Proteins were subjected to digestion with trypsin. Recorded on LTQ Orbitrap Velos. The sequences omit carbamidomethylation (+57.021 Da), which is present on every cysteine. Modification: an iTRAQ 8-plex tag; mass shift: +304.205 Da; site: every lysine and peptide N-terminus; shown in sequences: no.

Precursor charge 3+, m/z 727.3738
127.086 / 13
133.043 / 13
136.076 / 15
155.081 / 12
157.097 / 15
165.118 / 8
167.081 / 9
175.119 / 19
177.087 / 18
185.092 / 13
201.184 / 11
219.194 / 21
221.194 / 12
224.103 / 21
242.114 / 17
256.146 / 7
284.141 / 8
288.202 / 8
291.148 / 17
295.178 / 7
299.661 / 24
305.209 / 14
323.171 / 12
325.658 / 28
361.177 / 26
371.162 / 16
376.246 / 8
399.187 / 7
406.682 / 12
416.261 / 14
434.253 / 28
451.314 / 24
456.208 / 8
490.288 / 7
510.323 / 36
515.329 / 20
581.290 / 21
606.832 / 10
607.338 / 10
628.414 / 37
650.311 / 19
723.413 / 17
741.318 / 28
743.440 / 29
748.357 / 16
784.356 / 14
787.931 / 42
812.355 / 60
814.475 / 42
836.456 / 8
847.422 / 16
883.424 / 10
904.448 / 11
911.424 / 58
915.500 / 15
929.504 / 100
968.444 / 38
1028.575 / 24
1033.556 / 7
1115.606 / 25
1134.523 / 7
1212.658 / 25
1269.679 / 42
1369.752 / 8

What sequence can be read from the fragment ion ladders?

Neutral mass 2179.100 Da (precursor m/z 727.3738, 3+).

y series, read from the C-terminus, starting from water plus a proton (19.018):
y1 175.119: +156.101 = R
y2 288.202: +113.083 = L/I
y3 416.261: +128.059 = Q
y4 515.329: +99.068 = V
y5 628.414: +113.085 = L/I
y6 743.440: +115.026 = D
y7 814.475: +71.035 = A
y8 929.504: +115.029 = D
y9 1028.575: +99.071 = V
y10 1115.606: +87.031 = S
y11 1212.658: +97.052 = P
y12 1269.679: +57.021 = G
From the final y ion to the full peptide (MH+): 910.43 = an unassigned stretch

Beginning at a proton (1.007), read the b ions from the N-terminus:
b1 434.253: +433.246 = E with the terminal +304.21
b2 581.290: +147.037 = M(+15.99)
b3 741.318: +160.028 = C(+57.02)
b4 812.355: +71.037 = A
b5 911.424: +99.069 = V
b6 968.444: +57.020 = G

The matching peptide is EM(ox)CAVGPSVDADLVQLR; 2179.092 Da is its calculated mass. The steps do not tell L from I, so the letters chosen there are not shown by the ladders.

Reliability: confident
Peak identities: 175.119: y1; 288.202: y2; 416.261: y3; 515.329: y4; 628.414: y5; 743.440: y6; 814.475: y7; 929.504: y8; 1028.575: y9; 1115.606: y10; 1212.658: y11; 606.832: y11^2; 1269.679: y12; 434.253: b1; 581.290: b2; 741.318: b3; 812.355: b4; 911.424: b5; 968.444: b6; 748.357: b4-CH4SO; 847.422: b5-CH4SO; 904.448: b6-CH4SO; 1134.523: b8-H2O; 127.086: int(GP-CO); 155.081: int(GP); 157.097: int(VG); 167.081: int(PS-H2O); 185.092: int(PS); 224.103: int(GPS-H2O); 242.114: int(GPS); 399.187: int(PSVD); 133.043: imm. C(cam); 607.338: y11^2 M+1